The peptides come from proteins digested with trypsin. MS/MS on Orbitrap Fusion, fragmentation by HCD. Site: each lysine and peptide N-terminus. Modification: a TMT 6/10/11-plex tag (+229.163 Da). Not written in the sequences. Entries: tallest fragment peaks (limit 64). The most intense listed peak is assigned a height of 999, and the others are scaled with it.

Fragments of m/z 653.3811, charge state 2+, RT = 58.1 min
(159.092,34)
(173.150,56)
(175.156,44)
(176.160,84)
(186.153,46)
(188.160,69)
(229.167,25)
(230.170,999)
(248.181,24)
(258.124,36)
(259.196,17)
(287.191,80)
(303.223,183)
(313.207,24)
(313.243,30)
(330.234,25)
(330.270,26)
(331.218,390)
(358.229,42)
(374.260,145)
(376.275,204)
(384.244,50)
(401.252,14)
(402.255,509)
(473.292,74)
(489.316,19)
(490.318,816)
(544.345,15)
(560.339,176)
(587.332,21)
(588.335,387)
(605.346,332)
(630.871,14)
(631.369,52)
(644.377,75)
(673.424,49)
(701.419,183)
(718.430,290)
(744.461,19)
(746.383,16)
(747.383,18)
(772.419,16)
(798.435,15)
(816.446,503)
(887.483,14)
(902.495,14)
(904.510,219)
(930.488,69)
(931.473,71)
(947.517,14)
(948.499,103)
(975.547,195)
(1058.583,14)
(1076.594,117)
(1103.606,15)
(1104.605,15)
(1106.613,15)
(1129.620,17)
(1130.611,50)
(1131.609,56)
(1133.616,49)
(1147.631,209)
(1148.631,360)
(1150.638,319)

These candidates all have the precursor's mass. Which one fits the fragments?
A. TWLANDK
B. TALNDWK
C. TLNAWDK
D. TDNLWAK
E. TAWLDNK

TAWLDNK, choice E. Match counts for b and y ions: 6 for A, 6 for B, 4 for C, 4 for D and 12 for E.

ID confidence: 99%
Assignments:
| m/z | ion |
|---|---|
| 230.170 | intact tag |
| 490.318 | y2 |
| 402.255 | b2 |
| 816.446 | b5 |
| 331.218 | b1 |
| 588.335 | b3 |
| 605.346 | y3 |
| 718.430 | y4 |
| 904.510 | y5 |
| 376.275 | y1 |
| 975.547 | y6 |
| 303.223 | a1 |
| 701.419 | b4 |
| 560.339 | a3 |
| 374.260 | a2 |
| 644.377 | precursor-H2O++ |
| 473.292 | y2-NH3 |
| 930.488 | b6 |
| 384.244 | b2-H2O |
| 673.424 | a4 |
| 258.124 | internal AW |
| 159.092 | immonium W |
| 587.332 | y3-H2O |
| 798.435 | b5-H2O |
| 887.483 | y5-NH3 |
| 902.495 | a6 |